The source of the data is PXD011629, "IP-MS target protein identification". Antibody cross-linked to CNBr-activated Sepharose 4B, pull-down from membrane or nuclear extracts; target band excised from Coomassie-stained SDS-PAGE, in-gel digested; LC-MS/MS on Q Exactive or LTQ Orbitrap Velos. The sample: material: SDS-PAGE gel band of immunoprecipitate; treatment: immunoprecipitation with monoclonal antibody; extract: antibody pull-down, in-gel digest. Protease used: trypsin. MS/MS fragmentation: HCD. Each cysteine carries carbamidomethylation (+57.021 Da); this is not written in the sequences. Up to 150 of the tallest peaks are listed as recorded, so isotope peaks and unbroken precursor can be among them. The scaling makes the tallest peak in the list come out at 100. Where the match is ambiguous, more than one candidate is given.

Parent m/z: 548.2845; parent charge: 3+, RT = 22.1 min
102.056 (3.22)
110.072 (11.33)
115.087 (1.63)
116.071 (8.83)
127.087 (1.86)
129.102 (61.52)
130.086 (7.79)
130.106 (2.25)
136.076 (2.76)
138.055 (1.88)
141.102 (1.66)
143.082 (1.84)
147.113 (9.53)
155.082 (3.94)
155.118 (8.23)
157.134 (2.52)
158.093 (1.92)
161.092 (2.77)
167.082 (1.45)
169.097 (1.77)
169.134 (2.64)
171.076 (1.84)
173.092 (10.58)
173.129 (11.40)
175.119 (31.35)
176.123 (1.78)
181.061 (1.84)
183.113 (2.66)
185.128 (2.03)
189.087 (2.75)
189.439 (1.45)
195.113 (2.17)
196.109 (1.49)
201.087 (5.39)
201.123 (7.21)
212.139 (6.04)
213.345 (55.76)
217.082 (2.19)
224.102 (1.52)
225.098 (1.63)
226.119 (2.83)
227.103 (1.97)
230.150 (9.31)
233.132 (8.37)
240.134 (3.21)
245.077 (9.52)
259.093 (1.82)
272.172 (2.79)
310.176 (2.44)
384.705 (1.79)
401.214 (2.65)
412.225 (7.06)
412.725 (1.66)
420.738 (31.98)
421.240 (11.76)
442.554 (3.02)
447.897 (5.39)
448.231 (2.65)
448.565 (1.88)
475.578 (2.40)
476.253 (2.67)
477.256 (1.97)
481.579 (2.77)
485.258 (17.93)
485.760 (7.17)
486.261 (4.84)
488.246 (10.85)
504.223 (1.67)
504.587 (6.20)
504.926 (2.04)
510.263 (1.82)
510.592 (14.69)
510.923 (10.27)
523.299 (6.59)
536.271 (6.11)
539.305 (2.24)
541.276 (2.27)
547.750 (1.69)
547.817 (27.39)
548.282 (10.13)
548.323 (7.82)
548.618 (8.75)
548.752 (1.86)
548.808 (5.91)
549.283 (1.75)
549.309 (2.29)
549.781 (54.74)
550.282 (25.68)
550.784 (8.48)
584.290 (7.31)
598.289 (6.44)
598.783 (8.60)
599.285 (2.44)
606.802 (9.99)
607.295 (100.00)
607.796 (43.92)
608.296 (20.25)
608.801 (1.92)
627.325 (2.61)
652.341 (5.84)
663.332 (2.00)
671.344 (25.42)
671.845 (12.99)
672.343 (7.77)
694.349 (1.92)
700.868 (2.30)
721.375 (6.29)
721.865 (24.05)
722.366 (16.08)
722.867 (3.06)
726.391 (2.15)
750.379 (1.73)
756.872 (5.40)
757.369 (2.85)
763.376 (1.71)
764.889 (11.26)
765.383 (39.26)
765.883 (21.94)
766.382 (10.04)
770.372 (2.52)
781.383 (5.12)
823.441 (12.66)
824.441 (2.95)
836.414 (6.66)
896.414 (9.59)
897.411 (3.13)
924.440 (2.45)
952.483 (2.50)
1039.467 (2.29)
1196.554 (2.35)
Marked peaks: y1 +R 175.119 | y3 +PE 401.214 | y4 +S 488.246 | y7^2+ +PVR 420.738 | y8^2+ +E 485.258 | y10^2+ +N[Deamidated]E 607.295 | y11^2+ +K 671.344 | y11^3+ 447.897 | y12^2+ +T 721.865 | y12^3+ 481.579 | y13^2+ +S 765.383 | y13^3+ 510.592 | b2 +IS 201.123 | y1-NH3 158.093 | y5-NH3 627.325 | y6-NH3 726.391 | y7-NH3 823.441 | y7-NH3^2+ 412.225 | y8-NH3 952.483 | y8-H2O^2+ 476.253 | y10-NH3 1196.554 | y10-H2O^2+ 598.289 | y10-NH3^2+ 598.783 | y13-NH3^2+ 756.872 | b2-H2O 183.113 | a2 173.129 | precursor^3+ 548.282 | ST-CO internal 161.092 | ST-H2O internal 171.076 | ST internal 189.087 | TK-H2O internal 212.139 | N[Deamidated]E-CO internal 217.082 | EP internal 227.103 | TK internal 230.150 | N[Deamidated]E internal 245.077 | EE internal 259.093 | imm E 102.056 | y1 isotope 176.123 | y7-NH3^2+ isotope 412.725 | y7^2+ isotope 421.240 | y11^3+ isotope 448.231 | y11^3+ 2nd isotope 448.565 | y8^2+ isotope 485.760 | y8^2+ 2nd isotope 486.261 | y13^3+ isotope 510.923 | precursor^3+ isotope 548.618 | y10-NH3^2+ isotope 599.285 | y10^2+ isotope 607.796 | y10^2+ 2nd isotope 608.296 | y10^2+ 3rd isotope 608.801 | y11^2+ isotope 671.845 | y11^2+ 2nd isotope 672.343 | y12^2+ isotope 722.366 | y12^2+ 2nd isotope 722.867 | y13-NH3^2+ isotope 757.369 | y13^2+ isotope 765.883 | y13^2+ 2nd isotope 766.382 | y7-NH3 isotope 824.441
Match: ISTKN[Deamidated]EEPVRSPER
Assignment confidence: probable
PTMs: deamidation on N5
Chemical formula: C68H115N21O26
Theoretical neutral mass: 1641.8322 Da
Bond coverage: 9 of 13
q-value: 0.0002
Residues whose order the peaks leave open: N5-E6, P8-R10, P12-E13